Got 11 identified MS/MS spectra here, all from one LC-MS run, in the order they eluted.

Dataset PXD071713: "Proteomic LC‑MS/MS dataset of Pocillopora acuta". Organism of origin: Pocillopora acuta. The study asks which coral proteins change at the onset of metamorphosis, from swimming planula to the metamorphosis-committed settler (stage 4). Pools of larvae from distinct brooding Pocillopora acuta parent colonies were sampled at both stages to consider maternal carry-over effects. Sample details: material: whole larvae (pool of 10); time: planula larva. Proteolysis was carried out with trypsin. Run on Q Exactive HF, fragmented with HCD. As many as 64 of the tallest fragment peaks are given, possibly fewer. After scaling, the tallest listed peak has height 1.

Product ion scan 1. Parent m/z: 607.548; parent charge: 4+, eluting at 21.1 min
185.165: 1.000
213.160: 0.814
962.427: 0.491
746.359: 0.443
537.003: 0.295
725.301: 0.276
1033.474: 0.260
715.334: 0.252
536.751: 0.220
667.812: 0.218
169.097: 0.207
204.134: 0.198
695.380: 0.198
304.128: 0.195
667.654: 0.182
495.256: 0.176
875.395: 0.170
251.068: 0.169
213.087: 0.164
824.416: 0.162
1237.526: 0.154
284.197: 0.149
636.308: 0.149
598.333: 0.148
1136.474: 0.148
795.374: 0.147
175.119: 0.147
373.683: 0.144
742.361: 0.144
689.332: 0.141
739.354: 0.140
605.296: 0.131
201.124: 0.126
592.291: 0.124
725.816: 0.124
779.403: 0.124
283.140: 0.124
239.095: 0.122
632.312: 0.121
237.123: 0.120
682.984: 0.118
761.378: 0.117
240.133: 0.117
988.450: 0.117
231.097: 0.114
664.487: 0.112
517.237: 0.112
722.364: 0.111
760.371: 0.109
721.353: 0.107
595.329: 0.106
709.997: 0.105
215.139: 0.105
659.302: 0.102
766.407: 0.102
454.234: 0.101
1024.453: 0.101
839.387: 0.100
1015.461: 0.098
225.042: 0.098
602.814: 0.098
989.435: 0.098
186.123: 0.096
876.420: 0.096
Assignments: 204.134: y2 +GK; 495.256: y4 +YQ; 632.312: y5 +H; 689.332: y6 +G; 746.359: y7 +G; 373.683: y7 2+; 875.395: y8 +E; 962.427: y9 +S; 1033.474: y10 +A; 517.237: y10 2+; 1136.474: y11 +C; 1237.526: y12 +T; 725.301: y14 2+ +PD; 988.450: y19 2+; 659.302: y19 3+; 682.984: y20 3+ +A; 715.334: y21 3+ +P; 536.751: y21 4+; 213.160: b2 +LV; 284.197: b3 +A; 186.123: y2-H2O; 1015.461: y10-H2O; 185.165: a2; 169.097: internal AP; 213.087: internal PD; 240.133: internal APA; 283.140: internal PAN; 537.003: y21 4+ M+1
Best match: LVAPANGKLNPDTCASEGGHYQGK (0.90)

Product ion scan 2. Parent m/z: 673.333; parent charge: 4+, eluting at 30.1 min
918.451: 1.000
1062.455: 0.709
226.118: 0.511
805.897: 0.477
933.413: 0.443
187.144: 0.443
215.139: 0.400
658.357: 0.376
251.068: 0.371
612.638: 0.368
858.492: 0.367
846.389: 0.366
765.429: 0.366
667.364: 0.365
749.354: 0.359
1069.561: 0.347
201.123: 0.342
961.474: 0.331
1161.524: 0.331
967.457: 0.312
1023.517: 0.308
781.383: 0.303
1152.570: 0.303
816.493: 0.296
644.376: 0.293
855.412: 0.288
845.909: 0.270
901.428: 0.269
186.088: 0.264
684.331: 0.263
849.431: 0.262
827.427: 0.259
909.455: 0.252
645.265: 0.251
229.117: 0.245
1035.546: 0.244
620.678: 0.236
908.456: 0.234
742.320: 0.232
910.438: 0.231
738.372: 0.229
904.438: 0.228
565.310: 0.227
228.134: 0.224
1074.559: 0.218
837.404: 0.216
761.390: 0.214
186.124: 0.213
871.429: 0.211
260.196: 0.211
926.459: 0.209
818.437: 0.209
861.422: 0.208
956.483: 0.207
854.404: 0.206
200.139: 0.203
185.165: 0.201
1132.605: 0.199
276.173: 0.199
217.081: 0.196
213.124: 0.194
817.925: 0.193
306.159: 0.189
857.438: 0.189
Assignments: 781.383: y6; 967.457: y8 +AD; 1152.570: y10 +GK; 749.354: y13 2+ +MVD; 805.897: y14 2+ +I; 918.451: y16 2+ +PQ; 612.638: y16 3+; 1023.517: y18 2+ +PL; 215.139: b2 +IT; 645.265: b6; 742.320: b7 +P; 855.412: b8 +L; 861.422: y15-NH3 2+; 909.455: y16-H2O 2+; 837.404: b8-H2O; 187.144: a2
Best match: ITDGEEPLPQIMVDGKADGERYEK (0.90)

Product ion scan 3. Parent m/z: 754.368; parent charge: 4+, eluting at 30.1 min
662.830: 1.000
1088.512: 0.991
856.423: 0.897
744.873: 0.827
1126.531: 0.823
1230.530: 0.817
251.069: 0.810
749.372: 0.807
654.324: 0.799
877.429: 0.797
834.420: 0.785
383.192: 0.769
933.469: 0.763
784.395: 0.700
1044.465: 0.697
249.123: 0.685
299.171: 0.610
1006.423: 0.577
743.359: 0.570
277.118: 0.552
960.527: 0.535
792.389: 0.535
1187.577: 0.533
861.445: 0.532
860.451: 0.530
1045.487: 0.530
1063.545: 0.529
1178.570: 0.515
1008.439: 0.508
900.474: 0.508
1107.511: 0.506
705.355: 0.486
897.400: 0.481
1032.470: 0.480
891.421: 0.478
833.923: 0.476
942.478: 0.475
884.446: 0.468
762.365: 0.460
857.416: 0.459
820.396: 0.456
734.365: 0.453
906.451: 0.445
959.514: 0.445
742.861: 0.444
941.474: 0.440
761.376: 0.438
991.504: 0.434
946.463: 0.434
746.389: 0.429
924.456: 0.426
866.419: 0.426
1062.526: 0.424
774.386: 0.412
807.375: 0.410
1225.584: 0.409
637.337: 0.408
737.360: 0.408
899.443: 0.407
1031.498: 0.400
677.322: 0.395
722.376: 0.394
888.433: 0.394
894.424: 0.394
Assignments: 834.420: y7; 1126.531: y9 +YE; 1225.584: y10 +V; 677.322: y11 2+ +Q; 784.395: y13 2+ +TI; 833.923: y14 2+ +V; 884.446: y15 2+ +T; 941.474: y16 2+ +N; 1062.526: y18 2+ +NQ; 299.171: b3 +AQV; 705.355: b7; 891.421: b9 +AD; 1230.530: b12-NH3
Best match: AQVFSTAADNQNTVTIQVYEGERPM(ox)TK (0.90)

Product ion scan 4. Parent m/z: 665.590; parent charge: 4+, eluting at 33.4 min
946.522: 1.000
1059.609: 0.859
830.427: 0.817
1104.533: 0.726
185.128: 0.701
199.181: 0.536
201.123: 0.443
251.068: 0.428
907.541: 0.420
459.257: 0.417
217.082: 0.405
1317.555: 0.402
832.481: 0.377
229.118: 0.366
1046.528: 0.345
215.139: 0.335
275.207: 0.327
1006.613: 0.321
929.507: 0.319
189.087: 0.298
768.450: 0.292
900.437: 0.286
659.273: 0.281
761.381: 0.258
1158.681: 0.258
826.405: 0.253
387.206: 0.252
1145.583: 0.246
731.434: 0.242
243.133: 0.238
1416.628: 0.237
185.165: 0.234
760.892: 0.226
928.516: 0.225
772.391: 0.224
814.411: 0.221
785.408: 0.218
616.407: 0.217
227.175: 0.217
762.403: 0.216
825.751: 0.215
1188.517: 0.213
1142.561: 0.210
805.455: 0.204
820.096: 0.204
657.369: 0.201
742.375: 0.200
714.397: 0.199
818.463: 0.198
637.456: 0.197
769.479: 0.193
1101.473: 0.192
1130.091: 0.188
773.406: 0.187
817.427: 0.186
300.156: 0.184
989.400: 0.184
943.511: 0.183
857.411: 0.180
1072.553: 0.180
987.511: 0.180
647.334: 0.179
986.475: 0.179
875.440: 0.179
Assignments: 275.207: y2 +KK; 616.407: y5 +LLD; 731.434: y6 +D; 832.481: y7 +T; 946.522: y8 +N; 1059.609: y9 +I; 1158.681: y10 +V; 1072.553: y19 2+; 1130.091: y20 2+ +D; 825.751: y22 3+ +DT; 185.128: b2 +AL; 300.156: b3 +D; 857.411: b16 2+; 714.397: y6-NH3; 928.516: y8-H2O; 929.507: y8-NH3
Best match: ALDTDEDGRVTAQEVINTDLLDKK (0.90)

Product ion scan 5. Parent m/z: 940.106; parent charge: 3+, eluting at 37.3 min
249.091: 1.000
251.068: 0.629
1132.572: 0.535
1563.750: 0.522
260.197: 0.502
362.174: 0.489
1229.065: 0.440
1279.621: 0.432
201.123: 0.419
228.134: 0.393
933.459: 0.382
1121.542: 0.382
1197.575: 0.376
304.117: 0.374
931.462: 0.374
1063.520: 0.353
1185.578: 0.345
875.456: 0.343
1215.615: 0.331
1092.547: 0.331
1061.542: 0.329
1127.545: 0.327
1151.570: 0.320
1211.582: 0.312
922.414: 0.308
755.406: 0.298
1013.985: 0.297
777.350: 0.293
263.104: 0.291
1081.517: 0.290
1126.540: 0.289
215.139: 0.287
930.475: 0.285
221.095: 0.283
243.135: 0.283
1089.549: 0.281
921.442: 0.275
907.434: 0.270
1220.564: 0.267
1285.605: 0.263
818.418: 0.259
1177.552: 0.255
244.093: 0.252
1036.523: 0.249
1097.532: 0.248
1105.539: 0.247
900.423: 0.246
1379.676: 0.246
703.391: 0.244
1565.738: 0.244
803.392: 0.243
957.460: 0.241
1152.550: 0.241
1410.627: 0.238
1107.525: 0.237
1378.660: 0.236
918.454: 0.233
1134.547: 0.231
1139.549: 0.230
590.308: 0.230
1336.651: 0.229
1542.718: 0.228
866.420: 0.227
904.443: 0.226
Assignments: 260.197: y2 +IK; 590.308: y6; 703.391: y7 +L; 818.418: y8 +D; 933.459: y9 +D; 1061.542: y10 +K; 1132.572: y11 +A; 1279.621: y12 +M(ox); 900.423: y16 2+; 1013.985: y18 2+ +NL; 1063.520: y19 2+ +V; 1185.578: y21 2+ +ED; 1229.065: y22 2+ +S; 1285.605: y23 2+ +L; 249.091: b2 +M(ox)T; 362.174: b3 +L; 1215.615: y12-CH4SO; 1220.564: y22-NH3 2+; 221.095: a2; 244.093: internal GAD
Best match: M(ox)TLSEDVNLEEYVM(ox)AKDDLSGADIK (0.99)

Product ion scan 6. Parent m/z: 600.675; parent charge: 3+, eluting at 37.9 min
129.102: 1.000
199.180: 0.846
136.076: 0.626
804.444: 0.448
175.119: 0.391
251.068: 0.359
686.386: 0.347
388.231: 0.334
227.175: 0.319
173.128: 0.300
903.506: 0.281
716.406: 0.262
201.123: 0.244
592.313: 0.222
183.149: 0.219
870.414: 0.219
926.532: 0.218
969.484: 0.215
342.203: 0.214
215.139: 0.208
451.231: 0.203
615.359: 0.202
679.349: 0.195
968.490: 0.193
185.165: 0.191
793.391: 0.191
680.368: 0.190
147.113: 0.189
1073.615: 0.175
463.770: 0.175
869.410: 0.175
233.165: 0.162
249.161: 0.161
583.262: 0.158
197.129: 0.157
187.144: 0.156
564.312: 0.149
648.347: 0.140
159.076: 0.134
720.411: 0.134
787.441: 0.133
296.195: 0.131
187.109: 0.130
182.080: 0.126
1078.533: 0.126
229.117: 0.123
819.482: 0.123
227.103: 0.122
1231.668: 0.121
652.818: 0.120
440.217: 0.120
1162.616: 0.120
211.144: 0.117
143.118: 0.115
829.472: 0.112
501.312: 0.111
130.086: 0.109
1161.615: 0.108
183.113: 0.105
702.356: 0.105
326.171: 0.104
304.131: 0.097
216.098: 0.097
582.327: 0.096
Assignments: 175.119: y1 +R; 648.347: y5; 804.444: y7 +GV; 903.506: y8 +V; 1073.615: y10 +GL; 1231.668: y12 +GT; 680.368: y14 2+ +GA; 227.175: b2 +IL; 342.203: b3 +D; 199.180: a2; 216.098: internal GTG
Best match: ILDVGAGTGLVGVELCKR (0.90)

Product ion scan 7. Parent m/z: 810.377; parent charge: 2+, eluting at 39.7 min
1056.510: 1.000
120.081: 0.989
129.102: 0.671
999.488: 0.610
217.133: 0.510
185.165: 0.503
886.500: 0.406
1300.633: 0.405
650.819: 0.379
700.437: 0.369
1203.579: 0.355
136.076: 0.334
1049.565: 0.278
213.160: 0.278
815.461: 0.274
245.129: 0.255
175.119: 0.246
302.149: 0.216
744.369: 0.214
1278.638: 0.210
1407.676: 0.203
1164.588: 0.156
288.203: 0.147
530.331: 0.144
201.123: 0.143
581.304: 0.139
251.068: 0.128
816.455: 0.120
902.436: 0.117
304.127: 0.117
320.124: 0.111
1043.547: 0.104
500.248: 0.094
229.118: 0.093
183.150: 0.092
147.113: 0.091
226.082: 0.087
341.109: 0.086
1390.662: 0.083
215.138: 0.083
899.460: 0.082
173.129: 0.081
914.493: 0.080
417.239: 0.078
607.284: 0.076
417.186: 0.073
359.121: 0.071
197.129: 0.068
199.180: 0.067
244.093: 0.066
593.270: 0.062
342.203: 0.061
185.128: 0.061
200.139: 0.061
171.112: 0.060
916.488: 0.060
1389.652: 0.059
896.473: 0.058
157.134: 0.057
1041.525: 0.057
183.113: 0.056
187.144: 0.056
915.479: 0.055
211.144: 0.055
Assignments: 175.119: y1 +R; 581.304: y5; 744.369: y6 +Y; 902.436: y8 +SA; 999.488: y9 +P; 500.248: y9 2+; 1056.510: y10 +G; 1203.579: y11 +F; 1300.633: y12 +P; 650.819: y12 2+; 320.124: b3 +DGF; 217.133: internal FP-CO; 245.129: internal FP; 302.149: internal GFP; 120.081: Imm-F; 136.076: Imm-Y
Best match: DGFPFGPSAYYAATR (0.99)

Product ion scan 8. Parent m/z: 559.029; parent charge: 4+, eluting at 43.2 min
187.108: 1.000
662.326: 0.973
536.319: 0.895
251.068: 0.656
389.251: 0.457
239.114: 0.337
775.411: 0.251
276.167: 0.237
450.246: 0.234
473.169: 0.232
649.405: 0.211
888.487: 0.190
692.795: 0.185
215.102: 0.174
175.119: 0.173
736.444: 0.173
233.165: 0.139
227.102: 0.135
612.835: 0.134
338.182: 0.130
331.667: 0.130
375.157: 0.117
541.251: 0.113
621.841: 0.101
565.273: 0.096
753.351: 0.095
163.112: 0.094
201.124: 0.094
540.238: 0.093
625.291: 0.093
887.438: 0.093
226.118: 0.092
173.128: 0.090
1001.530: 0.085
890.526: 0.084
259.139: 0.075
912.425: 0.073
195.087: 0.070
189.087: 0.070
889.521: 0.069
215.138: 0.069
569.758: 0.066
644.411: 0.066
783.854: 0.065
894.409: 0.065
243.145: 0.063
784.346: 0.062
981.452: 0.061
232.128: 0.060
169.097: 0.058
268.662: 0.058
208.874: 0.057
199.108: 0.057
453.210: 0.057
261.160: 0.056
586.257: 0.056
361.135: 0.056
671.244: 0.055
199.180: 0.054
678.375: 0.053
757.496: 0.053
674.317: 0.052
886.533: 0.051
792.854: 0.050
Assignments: 175.119: y1 +R; 276.167: y2 +T; 389.251: y3 +I; 536.319: y4 +F; 268.662: y4 2+; 649.405: y5 +L; 239.114: b2 +TH; 338.182: b3 +V; 453.210: b4 +D; 671.244: b6 +CD; 912.425: b8 +KL; 569.758: b10 2+ +PE; 692.795: b12 2+ +MD; 792.854: b14 2+ +LS; 259.139: y2-NH3; 894.409: b8-H2O; 783.854: b14-H2O 2+; 784.346: b14-NH3 2+; 473.169: internal PEMD; 586.257: internal PEMDL
Best match: THVDCDKLPEMDLSLFITR (0.90)

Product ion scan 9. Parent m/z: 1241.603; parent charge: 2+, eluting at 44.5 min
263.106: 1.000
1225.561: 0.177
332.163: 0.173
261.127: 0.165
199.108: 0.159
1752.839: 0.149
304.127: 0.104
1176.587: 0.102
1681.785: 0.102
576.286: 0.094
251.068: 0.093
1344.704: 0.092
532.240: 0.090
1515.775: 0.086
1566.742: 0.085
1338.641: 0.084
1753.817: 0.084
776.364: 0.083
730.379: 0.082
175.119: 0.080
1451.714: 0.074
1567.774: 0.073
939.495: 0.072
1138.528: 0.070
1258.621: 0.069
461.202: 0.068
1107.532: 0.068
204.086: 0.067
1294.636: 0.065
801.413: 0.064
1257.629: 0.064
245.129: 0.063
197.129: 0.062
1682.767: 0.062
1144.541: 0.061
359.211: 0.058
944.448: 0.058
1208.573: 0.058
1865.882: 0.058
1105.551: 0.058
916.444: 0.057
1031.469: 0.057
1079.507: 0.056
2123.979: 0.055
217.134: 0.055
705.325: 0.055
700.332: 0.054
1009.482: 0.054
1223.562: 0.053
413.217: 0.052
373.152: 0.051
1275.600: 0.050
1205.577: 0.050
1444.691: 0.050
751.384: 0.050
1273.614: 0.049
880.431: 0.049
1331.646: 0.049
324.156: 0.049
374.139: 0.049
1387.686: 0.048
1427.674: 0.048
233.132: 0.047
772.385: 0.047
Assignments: 751.384: y6; 880.431: y7 +E; 1009.482: y8 +E; 1138.528: y9 +E; 1225.561: y10 +S; 1338.641: y11 +L; 1451.714: y12 +L; 1566.742: y13 +D; 1681.785: y14 +D; 1752.839: y15 +A; 1865.882: y16 +L; 2123.979: y18 +EE; 359.211: b3 +MKV; 730.379: b6 +EEL; 801.413: b7 +A; 916.444: b8 +D; 1031.469: b9 +D; 1144.541: b10 +L; 1257.629: b11 +L
Best match: MKVEELADDLLSEEEYNDLVK (0.99)

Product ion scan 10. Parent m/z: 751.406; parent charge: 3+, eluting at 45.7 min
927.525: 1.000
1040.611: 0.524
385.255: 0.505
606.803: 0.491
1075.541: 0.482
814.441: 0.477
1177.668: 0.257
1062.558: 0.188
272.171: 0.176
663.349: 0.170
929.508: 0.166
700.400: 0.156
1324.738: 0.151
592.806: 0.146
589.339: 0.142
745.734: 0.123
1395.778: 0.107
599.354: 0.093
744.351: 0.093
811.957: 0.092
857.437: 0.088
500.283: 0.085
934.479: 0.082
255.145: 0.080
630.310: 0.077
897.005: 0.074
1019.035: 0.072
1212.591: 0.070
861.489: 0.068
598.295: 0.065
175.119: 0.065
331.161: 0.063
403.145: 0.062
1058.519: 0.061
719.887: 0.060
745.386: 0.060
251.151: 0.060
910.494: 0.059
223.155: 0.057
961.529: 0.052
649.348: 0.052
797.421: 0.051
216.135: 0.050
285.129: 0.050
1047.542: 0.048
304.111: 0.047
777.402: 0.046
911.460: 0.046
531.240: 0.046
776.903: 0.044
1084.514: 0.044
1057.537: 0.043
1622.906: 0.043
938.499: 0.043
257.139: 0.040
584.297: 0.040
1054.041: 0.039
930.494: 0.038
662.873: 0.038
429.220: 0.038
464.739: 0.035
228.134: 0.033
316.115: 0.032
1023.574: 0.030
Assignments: 175.119: y1 +R; 272.171: y2 +P; 385.255: y3 +I; 500.283: y4 +D; 599.354: y5 +V; 700.400: y6 +T; 814.441: y7 +N; 927.525: y8 +L; 1040.611: y9 +I; 1177.668: y10 +H; 589.339: y10 2+; 1324.738: y11 +F; 662.873: y11 2+; 1395.778: y12 +A; 1622.906: y14 +NL; 811.957: y14 2+; 861.489: y15 2+ +V; 897.005: y16 2+ +A; 961.529: y17 2+ +E; 1019.035: y18 2+ +D; 1062.558: y19 2+ +S; 216.135: b2 +KS; 331.161: b3 +D; 531.240: b5 +EA; 630.310: b6 +V; 744.351: b7 +N; 857.437: b8 +L; 429.220: b8 2+; 464.739: b9 2+ +A; 1075.541: b10 +F; 1212.591: b11 +H; 606.803: b11 2+; 663.349: b12 2+ +I; 719.887: b13 2+ +L; 776.903: b14 2+ +N; 934.479: b17 2+ +TVD; 255.145: y2-NH3; 797.421: y7-NH3; 910.494: y8-NH3; 1023.574: y9-NH3; 1054.041: y19-NH3 2+; 1057.537: b10-H2O; 1058.519: b10-NH3; 598.295: b11-NH3 2+; 1047.542: a10; 745.734: p-NH3 3+; 223.155: internal HI-CO; 228.134: internal NL; 251.151: internal HI; 316.115: internal DEA; 403.145: internal SDEA; 777.402: b14 2+ M+1
Best match: KSDEAVNLAFHILNTVDIPR (0.99)

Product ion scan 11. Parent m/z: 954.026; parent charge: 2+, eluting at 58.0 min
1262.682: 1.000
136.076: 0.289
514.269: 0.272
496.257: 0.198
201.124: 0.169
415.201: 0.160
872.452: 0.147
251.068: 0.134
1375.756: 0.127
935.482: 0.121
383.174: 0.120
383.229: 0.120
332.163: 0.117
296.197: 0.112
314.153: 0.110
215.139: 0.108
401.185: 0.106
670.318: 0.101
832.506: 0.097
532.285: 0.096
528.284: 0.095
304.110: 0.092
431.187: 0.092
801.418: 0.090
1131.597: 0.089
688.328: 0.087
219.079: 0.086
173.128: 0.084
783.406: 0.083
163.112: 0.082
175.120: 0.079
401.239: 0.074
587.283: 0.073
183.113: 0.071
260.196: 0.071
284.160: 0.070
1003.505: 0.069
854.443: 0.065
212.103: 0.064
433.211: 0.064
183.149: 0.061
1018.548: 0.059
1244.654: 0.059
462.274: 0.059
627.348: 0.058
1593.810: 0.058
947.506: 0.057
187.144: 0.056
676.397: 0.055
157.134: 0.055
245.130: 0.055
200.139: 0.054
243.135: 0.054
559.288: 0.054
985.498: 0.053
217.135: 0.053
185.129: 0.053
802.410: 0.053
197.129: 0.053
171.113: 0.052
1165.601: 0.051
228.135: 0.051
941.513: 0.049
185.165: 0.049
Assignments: 260.196: y2 +KL; 462.274: y4 +AM; 676.397: y6 +TI; 832.506: y8 +GV; 947.506: y9 +D; 1018.548: y10 +A; 1262.682: y12 +PF; 1375.756: y13 +I; 1593.810: y15 +SM; 201.124: b2 +VT; 401.239: b4 +IS; 532.285: b5 +M; 1244.654: y12-H2O; 183.113: b2-H2O; 296.197: b3-H2O; 383.229: b4-H2O; 514.269: b5-H2O; 627.348: b6-H2O; 173.128: a2; 157.134: internal IA-CO; 185.129: internal IA; 187.144: internal TI-CO; 197.129: internal TI-H2O; 215.139: internal TI; 217.135: internal MI-CO; 219.079: internal SM; 245.130: internal MI; 314.153: internal ISM-H2O; 332.163: internal ISM; 433.211: internal TISM; 587.283: internal PFADGV
Best match: VTISMIPFADGVTIAMKL (0.99)